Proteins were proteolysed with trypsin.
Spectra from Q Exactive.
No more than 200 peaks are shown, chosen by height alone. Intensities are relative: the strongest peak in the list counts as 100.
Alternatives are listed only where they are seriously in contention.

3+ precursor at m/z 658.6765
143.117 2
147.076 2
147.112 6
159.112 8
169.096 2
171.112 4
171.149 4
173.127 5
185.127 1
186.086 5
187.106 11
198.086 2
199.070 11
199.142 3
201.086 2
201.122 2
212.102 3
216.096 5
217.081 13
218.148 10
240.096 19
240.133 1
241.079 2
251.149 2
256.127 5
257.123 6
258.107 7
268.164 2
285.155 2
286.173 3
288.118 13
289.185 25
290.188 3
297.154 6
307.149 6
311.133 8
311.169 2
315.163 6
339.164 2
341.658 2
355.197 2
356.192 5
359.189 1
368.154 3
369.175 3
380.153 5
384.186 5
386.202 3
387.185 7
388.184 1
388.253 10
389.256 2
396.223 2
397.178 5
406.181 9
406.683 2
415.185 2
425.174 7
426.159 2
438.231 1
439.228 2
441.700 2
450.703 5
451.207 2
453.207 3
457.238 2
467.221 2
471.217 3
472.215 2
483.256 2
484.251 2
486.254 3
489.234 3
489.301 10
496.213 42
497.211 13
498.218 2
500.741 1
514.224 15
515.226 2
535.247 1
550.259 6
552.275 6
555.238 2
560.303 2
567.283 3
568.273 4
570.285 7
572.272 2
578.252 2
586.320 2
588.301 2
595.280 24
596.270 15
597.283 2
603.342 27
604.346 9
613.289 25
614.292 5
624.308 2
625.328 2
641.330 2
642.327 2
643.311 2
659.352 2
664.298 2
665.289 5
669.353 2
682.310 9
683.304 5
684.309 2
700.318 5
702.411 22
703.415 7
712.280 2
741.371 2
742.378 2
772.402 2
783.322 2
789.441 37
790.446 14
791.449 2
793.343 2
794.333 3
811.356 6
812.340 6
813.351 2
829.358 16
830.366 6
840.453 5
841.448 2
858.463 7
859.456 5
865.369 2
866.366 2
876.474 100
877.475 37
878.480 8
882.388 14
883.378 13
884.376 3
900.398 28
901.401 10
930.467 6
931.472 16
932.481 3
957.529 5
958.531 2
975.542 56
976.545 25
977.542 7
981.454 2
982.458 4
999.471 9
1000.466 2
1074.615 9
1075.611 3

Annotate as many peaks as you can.
147.11 = y1+ +K; 218.15 = y2+ +A; 289.19 = y3+ +A; 388.25 = y4+ +V; 489.30 = y5+ +T; 603.34 = y6+ +N; 702.41 = y7+ +V; 789.44 = y8+ +S; 876.47 = y9+ +S; 975.54 = y10+ +V; 1074.62 = y11+ +V; 258.11 = b2+ +EQ; 514.22 = b5+ +ANA; 613.29 = b6+ +V; 700.32 = b7+ +S; 829.36 = b8+ +E; 900.40 = b9+ +A; 999.47 = b10+ +V; 201.12 = y2-NH3+; 586.32 = y6-NH3+; 858.46 = y9-H2O+; 957.53 = y10-H2O+; 240.10 = b2-H2O+; 241.08 = b2-NH3+; 311.13 = b3-H2O+; 425.17 = b4-H2O+; 426.16 = b4-NH3+; 496.21 = b5-H2O+; 595.28 = b6-H2O+; 596.27 = b6-NH3+; 682.31 = b7-H2O+; 811.36 = b8-H2O+; 812.34 = b8-NH3+; 882.39 = b9-H2O+; 883.38 = b9-NH3+; 981.45 = b10-H2O+; 143.12 = int AV-CO; 159.11 = int VS-CO; 169.10 = int VS-H2O; 171.11 = int AV; 171.15 = int VV-CO; 186.09 = int AN; 187.11 = int VS; 198.09 = int NT-H2O; 199.07 = int SE-H2O; 199.14 = int VV; 201.09 = int EA; 216.10 = int NT; 217.08 = int SE; 257.12 = int ANA; 268.16 = int VVS-H2O; 285.16 = int NAV; 286.17 = int VVS; 288.12 = int SEA; 297.15 = int VNT-H2O; 315.16 = int VNT; 356.19 = int ANAV; 386.20 = int NTVA; 387.19 = int AVSE; 290.19 = y3+ 13C; 389.26 = y4+ 13C; 497.21 = b5-H2O+ 13C; 498.22 = b5-H2O+ 13C2; 515.23 = b5+ 13C; 604.35 = y6+ 13C; 614.29 = b6+ 13C; 703.42 = y7+ 13C; 790.45 = y8+ 13C; 791.45 = y8+ 13C2; 813.35 = b8-NH3+ 13C; 830.37 = b8+ 13C; 877.48 = y9+ 13C; 878.48 = y9+ 13C2; 884.38 = b9-NH3+ 13C; 901.40 = b9+ 13C; 958.53 = y10-H2O+ 13C; 976.55 = y10+ 13C; 977.54 = y10+ 13C2; 1000.47 = b10+ 13C; 1075.61 = y11+ 13C

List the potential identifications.
* EQANAVSEAVVSSVNTVAAK 0.99

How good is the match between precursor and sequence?
That is an error of +0.6 ppm, since the calculated m/z is 658.6761.